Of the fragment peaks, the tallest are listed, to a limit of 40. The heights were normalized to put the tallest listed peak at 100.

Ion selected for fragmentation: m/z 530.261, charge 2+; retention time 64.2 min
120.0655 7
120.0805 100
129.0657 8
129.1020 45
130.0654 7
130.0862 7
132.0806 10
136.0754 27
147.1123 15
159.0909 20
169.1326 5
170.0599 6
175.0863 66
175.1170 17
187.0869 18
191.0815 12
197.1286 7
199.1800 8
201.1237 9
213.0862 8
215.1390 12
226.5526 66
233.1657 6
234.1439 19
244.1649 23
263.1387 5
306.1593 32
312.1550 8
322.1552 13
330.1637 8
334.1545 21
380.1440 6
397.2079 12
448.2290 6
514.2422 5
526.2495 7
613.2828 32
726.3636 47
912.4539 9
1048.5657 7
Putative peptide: FWISEYSK
Confidence: firm
Other contenders: none close
Monoisotopic mass: 1058.5073 Da
Matched intensity: 57%
Bonds covered: 7 of 7
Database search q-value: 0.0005
Source protein: Restriction endonuclease subunit S (CBS1_10235, A0AAE5XD03)
Precursor neutral mass: 1058.507 Da
Order not fixed by the main ion series: none
Interpreted peaks:
y1+ 147.1123
y2+ 234.1439
y3+ 397.2079
y4+ 526.2495
y5+ 613.2828
y6+ 726.3636
y7+ 912.4539
b2+ 334.1545
y1-H2O+ 129.1020
y1-NH3+ 130.0862
a2+ 306.1593
int IS 201.1237
int ISE-H2O 312.1550
int ISE 330.1637
int SEY 380.1440
F immonium 120.0805
Y immonium 136.0754
W immonium 159.0909

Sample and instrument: The material is from Fervidobacterium changbaicum. The sample: strain: CBS-1; genome: CP026721. The enzyme used for digestion was trypsin. Instrument of acquisition: Orbitrap Exploris 480.